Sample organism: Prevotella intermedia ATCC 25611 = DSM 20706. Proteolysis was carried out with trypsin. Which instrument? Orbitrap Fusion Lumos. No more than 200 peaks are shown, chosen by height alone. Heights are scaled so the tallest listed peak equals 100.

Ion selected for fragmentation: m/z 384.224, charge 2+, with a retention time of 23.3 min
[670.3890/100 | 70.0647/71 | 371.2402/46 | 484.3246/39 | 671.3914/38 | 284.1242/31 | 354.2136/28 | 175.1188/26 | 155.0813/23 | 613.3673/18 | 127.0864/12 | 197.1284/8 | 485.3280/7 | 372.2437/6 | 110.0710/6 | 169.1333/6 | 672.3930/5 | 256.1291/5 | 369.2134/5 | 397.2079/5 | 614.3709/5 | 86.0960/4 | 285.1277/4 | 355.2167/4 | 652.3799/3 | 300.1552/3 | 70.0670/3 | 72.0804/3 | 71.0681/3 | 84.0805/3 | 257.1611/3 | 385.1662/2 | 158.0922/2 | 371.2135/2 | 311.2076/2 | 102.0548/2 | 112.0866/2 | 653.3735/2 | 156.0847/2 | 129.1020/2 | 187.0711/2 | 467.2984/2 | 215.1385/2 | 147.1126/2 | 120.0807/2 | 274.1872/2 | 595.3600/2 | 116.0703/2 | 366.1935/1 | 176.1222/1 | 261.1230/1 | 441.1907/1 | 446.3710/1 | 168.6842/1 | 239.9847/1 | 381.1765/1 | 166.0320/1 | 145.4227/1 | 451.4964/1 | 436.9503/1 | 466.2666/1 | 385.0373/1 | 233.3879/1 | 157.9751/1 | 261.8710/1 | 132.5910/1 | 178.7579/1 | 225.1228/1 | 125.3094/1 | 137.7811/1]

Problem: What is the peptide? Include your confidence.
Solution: PGEIPVR
ID confidence: confident, 99%
Lower-ranked matches: none

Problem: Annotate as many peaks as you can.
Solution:
- y1, 175.1188
- y2, 274.1872
- y3, 371.2402
- y4, 484.3246
- y5, 613.3673
- y6, 670.3890
- b2, 155.0813
- b3, 284.1242
- b4, 397.2079
- y1-NH3, 158.0922
- y2-NH3, 257.1611
- y3-NH3, 354.2136
- y4-NH3, 467.2984
- y5-H2O, 595.3600
- y6-H2O, 652.3799
- a2, 127.0864
- a3, 256.1291
- a4, 369.2134
- PV-CO internal, 169.1333
- GE internal, 187.0711
- PV internal, 197.1284
- GEI internal, 300.1552
- immonium P, 70.0647
- immonium V, 72.0804
- immonium L/I, 86.0960
- immonium E, 102.0548
- immonium R-NH3, 112.0866
- immonium P+i, 71.0681
- b2+i, 156.0847
- y1+i, 176.1222
- b3+i, 285.1277
- y3-NH3+i, 355.2167
- y3+i, 372.2437
- y4+i, 485.3280
- y5+i, 614.3709
- y6+i, 671.3914
- y6+2i, 672.3930

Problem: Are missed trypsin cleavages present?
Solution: Zero.

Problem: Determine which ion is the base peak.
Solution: The ion y6 gives the peak at m/z 670.3890; it corresponds to the last 6 residues (GEIPVR), charge 1+.